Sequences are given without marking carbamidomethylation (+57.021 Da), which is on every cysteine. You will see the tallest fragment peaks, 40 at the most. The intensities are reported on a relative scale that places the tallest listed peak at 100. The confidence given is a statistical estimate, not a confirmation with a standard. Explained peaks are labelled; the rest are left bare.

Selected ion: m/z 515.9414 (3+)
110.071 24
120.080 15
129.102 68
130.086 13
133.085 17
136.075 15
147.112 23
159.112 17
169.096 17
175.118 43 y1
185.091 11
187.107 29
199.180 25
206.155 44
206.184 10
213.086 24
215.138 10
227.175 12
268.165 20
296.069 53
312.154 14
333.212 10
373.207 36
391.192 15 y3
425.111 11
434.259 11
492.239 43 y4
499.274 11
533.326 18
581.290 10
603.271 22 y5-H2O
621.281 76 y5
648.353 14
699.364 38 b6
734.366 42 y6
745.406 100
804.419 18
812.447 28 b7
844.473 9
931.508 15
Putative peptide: KLAEQELIETSER [confident, 99%]
Precursor mass error: -1.4 ppm; Explained intensity: 30%; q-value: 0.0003; Order not shown by the fragments: K1-E6, S11-E12

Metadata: The biological material was derived from Mus musculus. Sample details: treatment: anti-DBT antibody pull-down. Protease: trypsin. Mass spectrometer Q Exactive, fragmentation HCD.